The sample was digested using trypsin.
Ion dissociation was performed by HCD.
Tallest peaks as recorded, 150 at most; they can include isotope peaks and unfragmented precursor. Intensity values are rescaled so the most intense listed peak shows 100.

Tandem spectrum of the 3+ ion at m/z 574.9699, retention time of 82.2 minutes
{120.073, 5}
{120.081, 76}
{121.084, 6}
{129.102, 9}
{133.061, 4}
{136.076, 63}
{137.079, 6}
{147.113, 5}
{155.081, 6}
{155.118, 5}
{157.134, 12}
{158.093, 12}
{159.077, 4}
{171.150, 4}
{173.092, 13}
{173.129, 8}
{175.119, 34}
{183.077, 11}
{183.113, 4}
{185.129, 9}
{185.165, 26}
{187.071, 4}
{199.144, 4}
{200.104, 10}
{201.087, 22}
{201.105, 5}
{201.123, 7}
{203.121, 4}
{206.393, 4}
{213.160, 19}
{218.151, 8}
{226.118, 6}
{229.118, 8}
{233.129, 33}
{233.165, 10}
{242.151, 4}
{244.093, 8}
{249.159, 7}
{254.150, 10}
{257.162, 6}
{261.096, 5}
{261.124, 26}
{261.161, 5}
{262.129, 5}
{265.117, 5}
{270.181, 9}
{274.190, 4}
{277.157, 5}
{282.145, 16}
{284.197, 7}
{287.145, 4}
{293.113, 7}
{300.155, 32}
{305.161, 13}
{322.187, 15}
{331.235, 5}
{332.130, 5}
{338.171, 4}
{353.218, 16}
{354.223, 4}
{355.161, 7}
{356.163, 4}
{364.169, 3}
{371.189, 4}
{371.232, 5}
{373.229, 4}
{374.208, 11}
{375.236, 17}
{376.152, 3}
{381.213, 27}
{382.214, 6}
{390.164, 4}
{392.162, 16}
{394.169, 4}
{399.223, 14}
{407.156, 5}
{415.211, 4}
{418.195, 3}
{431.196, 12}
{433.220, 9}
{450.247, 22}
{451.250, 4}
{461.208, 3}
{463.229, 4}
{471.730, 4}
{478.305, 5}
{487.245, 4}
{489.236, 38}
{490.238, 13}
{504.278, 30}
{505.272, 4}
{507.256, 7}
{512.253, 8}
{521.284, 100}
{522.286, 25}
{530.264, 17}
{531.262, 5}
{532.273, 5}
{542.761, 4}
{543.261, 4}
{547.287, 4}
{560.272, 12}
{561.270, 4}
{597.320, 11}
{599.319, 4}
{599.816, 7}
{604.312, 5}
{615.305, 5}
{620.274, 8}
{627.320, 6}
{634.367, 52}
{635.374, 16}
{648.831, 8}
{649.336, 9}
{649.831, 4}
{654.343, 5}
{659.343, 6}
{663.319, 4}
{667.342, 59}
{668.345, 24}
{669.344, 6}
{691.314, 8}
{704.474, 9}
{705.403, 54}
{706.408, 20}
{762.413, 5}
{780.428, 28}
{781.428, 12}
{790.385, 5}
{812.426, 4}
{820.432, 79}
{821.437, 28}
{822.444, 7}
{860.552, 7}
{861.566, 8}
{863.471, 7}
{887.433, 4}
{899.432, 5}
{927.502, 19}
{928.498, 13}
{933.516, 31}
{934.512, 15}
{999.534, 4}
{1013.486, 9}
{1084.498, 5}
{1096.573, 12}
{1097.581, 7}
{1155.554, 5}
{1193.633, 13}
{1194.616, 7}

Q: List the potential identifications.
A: {"EAVVMPYLDALAQFR": 0.99}

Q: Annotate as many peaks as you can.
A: 120.081 (imm. F) | 121.084 (imm. F isotope) | 136.076 (imm. Y) | 137.079 (imm. Y isotope) | 157.134 (int AL-CO) | 158.093 (y1-NH3+) | 159.077 (int DA-CO) | 171.150 (int VV-CO) | 173.092 (a2+) | 175.119 (y1+) | 183.077 (b2-H2O+) | 185.129 (int AL) | 187.071 (int DA) | 199.144 (int VV) | 200.104 (int AQ) | 201.087 (b2+) | 201.123 (int LD-CO) | 229.118 (int LD) | 233.129 (int PY-CO) | 249.159 (int YL-CO) | 261.124 (int PY) | 262.129 (int PY isotope) | 270.181 (int AVV) | 277.157 (int YL) | 282.145 (b3-H2O+) | 300.155 (b3+) | 305.161 (y2-NH3+) | 322.187 (y2+) | 371.232 (a4+) | 374.208 (int PYL) | 381.213 (b4-H2O+) | 382.214 (b4-H2O+ isotope) | 392.162 (int MPY) | 399.223 (b4+) | 433.220 (y3-NH3+) | 450.247 (y3+) | 451.250 (y3+ isotope) | 489.236 (int PYLD) | 490.238 (int PYLD isotope) | 512.253 (b5-H2O+) | 521.284 (y4+) | 522.286 (y4+ isotope) | 530.264 (b5+) | 531.262 (b5+ isotope) | 560.272 (int PYLDA) | 597.320 (y10++) | 599.319 (a6+) | 627.320 (b6+) | 634.367 (y5+) | 635.374 (y5+ isotope) | 705.403 (y6+) | 706.408 (y6+ isotope) | 790.385 (b7+) | 820.432 (y7+) | 821.437 (y7+ isotope) | 822.444 (y7+ 2nd isotope) | 933.516 (y8+) | 934.512 (y8+ isotope) | 1096.573 (y9+) | 1097.581 (y9+ isotope) | 1193.633 (y10+)
Another precursor seems to contribute: VLAQGIHFSASNAAFLYETVR/4 at m/z 574.31, with 213.160 (b2+) | 274.190 (y2+) | 284.197 (b3+) | 375.236 (y3+) | 504.278 (y4+) | 667.342 (y5+) | 780.428 (y6+)